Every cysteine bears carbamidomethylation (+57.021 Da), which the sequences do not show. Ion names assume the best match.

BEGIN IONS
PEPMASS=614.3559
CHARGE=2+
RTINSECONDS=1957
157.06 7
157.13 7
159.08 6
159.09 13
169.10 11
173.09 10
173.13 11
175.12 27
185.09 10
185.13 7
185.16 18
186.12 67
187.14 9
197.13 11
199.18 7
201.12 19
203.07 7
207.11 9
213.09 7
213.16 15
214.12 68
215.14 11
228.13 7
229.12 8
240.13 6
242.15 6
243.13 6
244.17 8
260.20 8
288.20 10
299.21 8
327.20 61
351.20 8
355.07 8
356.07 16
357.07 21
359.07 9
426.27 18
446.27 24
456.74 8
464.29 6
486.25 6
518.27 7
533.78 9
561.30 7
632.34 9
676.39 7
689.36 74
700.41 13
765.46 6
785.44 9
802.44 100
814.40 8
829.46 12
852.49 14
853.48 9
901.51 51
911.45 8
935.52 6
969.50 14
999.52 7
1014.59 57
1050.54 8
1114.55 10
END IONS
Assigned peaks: 175.12 (y1); 446.27 (y4); 561.30 (y5); 632.34 (y6); 689.36 (y7); 802.44 (y8); 901.51 (y9); 1014.59 (y10); 214.12 (b2); 327.20 (b3); 426.27 (b4); 853.48 (b9); 186.12 (a2); 299.21 (a3); 157.13 (int. AL-CO); 173.13 (int. LS-CO); 185.13 (int. AL); 185.16 (int. VL-CO); 201.12 (int. LS); 213.16 (int. VL); 242.15 (int. IGA)
Peptide call: NVLVIGADALSR, possible / NVLVIGADAISR, possible
The sequence fits with Ile and with Leu.
Observed mass: 1226.697 Da

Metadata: The biological material was derived from Nicotiana benthamiana. Conditions of this sample: material: leaf; treatment: biotin labelling; time: 2 h; extract: streptavidin enrichment of biotinylated proteins. Digested with trypsin. Acquisition: HCD on Q Exactive.